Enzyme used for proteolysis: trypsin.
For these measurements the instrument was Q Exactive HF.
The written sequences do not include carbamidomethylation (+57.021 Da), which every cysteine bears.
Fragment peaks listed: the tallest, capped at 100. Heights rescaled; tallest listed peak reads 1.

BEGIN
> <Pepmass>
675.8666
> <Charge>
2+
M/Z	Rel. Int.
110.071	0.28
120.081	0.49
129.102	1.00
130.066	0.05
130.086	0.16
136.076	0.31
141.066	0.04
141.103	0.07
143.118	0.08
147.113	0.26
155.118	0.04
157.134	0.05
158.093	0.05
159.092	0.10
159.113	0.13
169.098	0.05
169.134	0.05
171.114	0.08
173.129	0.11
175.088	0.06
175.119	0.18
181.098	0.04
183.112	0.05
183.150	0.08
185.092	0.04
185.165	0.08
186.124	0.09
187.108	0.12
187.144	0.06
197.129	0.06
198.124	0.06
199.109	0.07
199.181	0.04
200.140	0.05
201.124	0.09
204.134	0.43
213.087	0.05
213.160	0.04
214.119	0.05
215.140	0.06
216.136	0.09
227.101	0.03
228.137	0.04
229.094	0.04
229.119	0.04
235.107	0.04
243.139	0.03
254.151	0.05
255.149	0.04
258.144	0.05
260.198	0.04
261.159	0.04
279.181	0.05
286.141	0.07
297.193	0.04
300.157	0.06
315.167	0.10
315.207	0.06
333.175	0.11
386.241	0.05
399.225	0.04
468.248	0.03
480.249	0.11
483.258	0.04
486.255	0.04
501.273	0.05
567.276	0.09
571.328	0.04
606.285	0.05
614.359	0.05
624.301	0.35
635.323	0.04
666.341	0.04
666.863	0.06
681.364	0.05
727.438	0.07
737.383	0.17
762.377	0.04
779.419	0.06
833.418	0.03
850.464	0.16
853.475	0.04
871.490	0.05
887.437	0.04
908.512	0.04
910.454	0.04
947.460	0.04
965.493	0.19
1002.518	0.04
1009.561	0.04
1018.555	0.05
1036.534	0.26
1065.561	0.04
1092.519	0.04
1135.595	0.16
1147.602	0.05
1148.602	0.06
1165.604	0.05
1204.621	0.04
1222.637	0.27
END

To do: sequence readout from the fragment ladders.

The 2+ precursor ion, m/z 675.8666, has neutral mass 1349.719 Da.

y ladder, read from the C-terminal end, beginning with water plus a proton (19.018):
y1 147.113: +128.095 = K
y2 204.134: +57.021 = G
y3 333.175: +129.041 = E
y4 480.249: +147.074 = F
y5 567.276: +87.027 = S
y6 624.301: +57.025 = G
y7 737.383: +113.082 = L/I
y8 850.464: +113.081 = L/I
y9 965.493: +115.029 = D
y10 1036.534: +71.041 = A
y11 1135.595: +99.061 = V
y12 1222.637: +87.042 = S
Last y ion to whole peptide (MH+): 128.09 = K

b series | from N-terminus | start H+ (1.007):
b2 216.136: +215.129 = perhaps K + S (order unknown)
b3 315.207: +99.071 = V
b4 386.241: +71.034 = A
b5 501.273: +115.032 = D
b6 614.359: +113.086 = L/I
b7 727.438: +113.079 = L/I
b9 871.490: +144.052 = perhaps G + S (order unknown)
b10 1018.555: +147.065 = F
b11 1147.602: +129.047 = E
b12 1204.621: +57.019 = G
Interval from the last b ion to the full peptide (MH+ less H2O): 128.09 = K

So the match is KSVADLLGSFEGK, and its mass works out to 1349.719 Da. Note that the steps do not separate L from I.

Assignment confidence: very high
Annotated peaks:
120.081 → imm. F
129.102 → y1-H2O
130.086 → y1-NH3
143.118 → internal VA-CO
147.113 → y1
171.114 → internal VA
186.124 → y2-H2O
187.108 → y2-NH3
198.124 → b2-H2O
199.109 → b2-NH3
201.124 → internal DL-CO
204.134 → y2
216.136 → b2
229.119 → internal DL
235.107 → internal SF
258.144 → internal SVA
286.141 → internal VAD
297.193 → b3-H2O
300.157 → internal ADL
315.167 → y3-H2O
315.207 → b3
333.175 → y3
386.241 → b4
399.225 → internal VADL
480.249 → y4
483.258 → y9²⁺
501.273 → b5
567.276 → y5
606.285 → y6-H2O
614.359 → b6
624.301 → y6
666.863 → prec-H2O²⁺
727.438 → b7
737.383 → y7
850.464 → y8
853.475 → b9-H2O
871.490 → b9
965.493 → y9
1018.555 → b10
1036.534 → y10
1135.595 → y11
1147.602 → b11
1148.602 → b11 iso1
1204.621 → b12
1222.637 → y12